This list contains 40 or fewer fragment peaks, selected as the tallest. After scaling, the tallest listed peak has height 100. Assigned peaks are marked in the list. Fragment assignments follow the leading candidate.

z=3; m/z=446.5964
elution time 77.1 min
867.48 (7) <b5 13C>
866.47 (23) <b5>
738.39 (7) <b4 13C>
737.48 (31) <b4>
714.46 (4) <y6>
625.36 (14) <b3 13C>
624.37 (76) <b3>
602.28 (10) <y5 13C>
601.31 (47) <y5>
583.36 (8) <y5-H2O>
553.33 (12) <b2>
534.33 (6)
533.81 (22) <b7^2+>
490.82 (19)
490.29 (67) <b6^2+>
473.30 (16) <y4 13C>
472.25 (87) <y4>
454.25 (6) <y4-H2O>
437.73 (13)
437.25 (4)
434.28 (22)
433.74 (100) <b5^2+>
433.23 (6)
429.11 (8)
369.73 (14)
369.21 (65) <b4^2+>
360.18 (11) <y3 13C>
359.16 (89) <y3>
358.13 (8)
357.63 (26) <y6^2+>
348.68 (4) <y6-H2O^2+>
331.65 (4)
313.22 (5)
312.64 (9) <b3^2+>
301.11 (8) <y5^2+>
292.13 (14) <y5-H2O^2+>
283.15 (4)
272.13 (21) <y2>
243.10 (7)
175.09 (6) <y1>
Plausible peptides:
1. (+304.21)-TFALELSPR [firm, 99%]
Modified residues: a TMTpro tag on the N-terminus | Formula: C55[13C]7H101N13[15N]2O17 | Error: -0.1 ppm | Protein match: Dehydrogenases with different specificities (Related to short-chain alcohol dehydrogenases) (KY5_0485c, A0A291Q1V3) | Protein's organism: Streptomyces formicae | Precursor neutral mass: 1336.767 Da

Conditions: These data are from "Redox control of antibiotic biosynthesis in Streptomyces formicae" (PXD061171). The sample is from Streptomyces formicae. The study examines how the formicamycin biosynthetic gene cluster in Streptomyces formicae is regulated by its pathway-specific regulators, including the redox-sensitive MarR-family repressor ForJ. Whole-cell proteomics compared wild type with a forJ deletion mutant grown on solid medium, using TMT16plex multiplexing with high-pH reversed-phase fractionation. Sample details: material: whole-cell biomass; medium: SFM agar; time: 5 days growth. Protease: trypsin. Spectra were acquired by CID fragmentation; the instrument was Orbitrap Eclipse. Low-resolution MS/MS; allow 0.5 m/z on fragment masses.